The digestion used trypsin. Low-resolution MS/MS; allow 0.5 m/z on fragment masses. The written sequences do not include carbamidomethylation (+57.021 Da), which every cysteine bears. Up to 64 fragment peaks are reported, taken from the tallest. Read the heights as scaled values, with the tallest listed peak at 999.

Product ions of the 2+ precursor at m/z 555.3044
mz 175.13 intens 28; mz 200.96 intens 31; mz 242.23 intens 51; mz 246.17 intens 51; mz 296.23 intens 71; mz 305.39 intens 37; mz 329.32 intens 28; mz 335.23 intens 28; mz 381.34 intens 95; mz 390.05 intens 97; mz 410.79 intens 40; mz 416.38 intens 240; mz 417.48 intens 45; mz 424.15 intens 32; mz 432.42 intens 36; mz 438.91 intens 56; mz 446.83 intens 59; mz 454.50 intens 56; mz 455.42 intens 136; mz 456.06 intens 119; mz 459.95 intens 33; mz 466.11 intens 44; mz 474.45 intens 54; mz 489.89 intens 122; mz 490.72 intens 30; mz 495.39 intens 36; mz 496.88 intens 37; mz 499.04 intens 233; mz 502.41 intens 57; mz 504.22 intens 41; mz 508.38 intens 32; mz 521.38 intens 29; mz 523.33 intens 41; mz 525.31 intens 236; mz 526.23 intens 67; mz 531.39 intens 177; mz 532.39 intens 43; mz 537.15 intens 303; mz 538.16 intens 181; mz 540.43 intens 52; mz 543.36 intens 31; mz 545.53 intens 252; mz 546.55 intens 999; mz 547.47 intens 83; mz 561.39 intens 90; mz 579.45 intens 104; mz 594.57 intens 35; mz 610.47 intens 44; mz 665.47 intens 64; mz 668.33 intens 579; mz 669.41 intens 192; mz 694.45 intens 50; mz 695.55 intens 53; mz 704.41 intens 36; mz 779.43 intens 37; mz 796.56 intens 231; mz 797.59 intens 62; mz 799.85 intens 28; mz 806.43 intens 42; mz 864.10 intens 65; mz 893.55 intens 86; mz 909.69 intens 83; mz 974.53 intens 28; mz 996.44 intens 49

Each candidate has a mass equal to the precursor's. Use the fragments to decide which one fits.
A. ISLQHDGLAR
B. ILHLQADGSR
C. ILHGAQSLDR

Candidate A, ISLQHDGLAR.

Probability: 99%
Annotation: 546.55 = prec-H2O^2 | 668.33 = y6 | 416.38 = y4 | 499.04 = y9^2 | 796.56 = y7 | 669.41 = y6 iso1 | 531.39 = y5 | 455.42 = y8^2 | 489.89 = y9-H2O^2 | 579.45 = b5 | 390.05 = y7-H2O^2 | 561.39 = b5-H2O | 909.69 = y8 | 296.23 = b3-H2O | 797.59 = y7 iso1 | 246.17 = y2 | 694.45 = b6 | 417.48 = y4 iso1 | 532.39 = y5 iso1 | 779.43 = y7-NH3 | 175.13 = y1